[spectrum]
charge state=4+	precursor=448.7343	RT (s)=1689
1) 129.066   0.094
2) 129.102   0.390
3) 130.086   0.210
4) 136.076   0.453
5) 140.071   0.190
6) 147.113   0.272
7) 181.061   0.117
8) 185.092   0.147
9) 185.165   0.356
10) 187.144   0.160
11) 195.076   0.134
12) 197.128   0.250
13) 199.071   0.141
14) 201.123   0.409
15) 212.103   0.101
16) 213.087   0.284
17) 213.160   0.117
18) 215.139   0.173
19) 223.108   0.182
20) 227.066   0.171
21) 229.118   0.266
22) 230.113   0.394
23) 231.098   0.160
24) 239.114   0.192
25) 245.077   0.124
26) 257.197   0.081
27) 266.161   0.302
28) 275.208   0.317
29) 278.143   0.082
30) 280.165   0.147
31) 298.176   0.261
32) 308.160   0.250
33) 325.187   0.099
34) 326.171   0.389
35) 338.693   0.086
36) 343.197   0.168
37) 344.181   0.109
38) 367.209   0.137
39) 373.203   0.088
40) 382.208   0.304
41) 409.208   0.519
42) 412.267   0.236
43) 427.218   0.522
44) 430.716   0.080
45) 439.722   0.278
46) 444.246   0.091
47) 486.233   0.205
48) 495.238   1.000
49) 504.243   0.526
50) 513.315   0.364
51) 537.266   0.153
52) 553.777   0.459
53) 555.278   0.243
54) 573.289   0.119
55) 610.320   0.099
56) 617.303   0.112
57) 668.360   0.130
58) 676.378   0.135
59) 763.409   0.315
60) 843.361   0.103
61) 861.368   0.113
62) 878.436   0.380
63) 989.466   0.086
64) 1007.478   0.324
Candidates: {"ETITQLVEDSYTHKK": "99%"}
Modifications: none; Formula: C78H126N20O28; Calculated mass: 1790.9050 Da; Mass error: +1.7 ppm; Intensity explained: 80%; Bonds covered: 12 of 14; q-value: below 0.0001; Species: Aliivibrio salmonicida; Residues the ladder does not order: E1-T2, T4-Q5
Ions assigned: {"495.238": "y8-H2O²⁺", "504.243": "y8²⁺", "427.218": "b4-H2O", "553.777": "y9²⁺", "136.076": "imm. Y", "201.123": "internal VE-CO", "230.113": "internal TQ", "129.102": "y1-H2O", "326.171": "b3-H2O", "878.436": "y7", "513.315": "y4", "185.165": "internal LV-CO", "1007.478": "y8", "275.208": "y2", "763.409": "y6", "382.208": "y6²⁺", "266.161": "internal HK", "213.087": "b2-H2O", "439.722": "y7²⁺", "147.113": "y1", "229.118": "internal VE", "197.128": "internal TI-H2O", "555.278": "b5-H2O", "412.267": "y3", "130.086": "y1-NH3", "239.114": "internal TH", "215.139": "internal TI", "227.066": "internal ED-H2O", "343.197": "internal ITQ", "187.144": "internal TI-CO", "231.098": "b2", "367.209": "internal THK", "676.378": "y5", "668.360": "b6-H2O", "245.077": "internal ED", "573.289": "b5", "213.160": "internal LV", "344.181": "b3", "212.103": "internal TQ-H2O", "610.320": "y10²⁺", "325.187": "internal ITQ-H2O", "444.246": "internal TITQ", "373.203": "y6-H2O²⁺", "989.466": "y8-H2O", "338.693": "y5²⁺", "257.197": "y2-H2O", "430.716": "y7-H2O²⁺"}

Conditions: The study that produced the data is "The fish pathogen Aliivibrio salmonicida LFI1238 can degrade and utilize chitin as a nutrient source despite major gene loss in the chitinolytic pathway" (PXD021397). Organism: Aliivibrio salmonicida LFI1238. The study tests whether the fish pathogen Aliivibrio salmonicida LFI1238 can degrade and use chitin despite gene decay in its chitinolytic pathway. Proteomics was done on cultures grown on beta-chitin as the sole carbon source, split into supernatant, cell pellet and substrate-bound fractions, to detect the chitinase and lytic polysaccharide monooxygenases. Sample conditions: strain: LFI1238; medium: minimal medium with 1% beta-chitin as sole carbon source; time: mid-exponential phase. The proteins had been digested by trypsin. These are HCD spectra acquired on Q Exactive.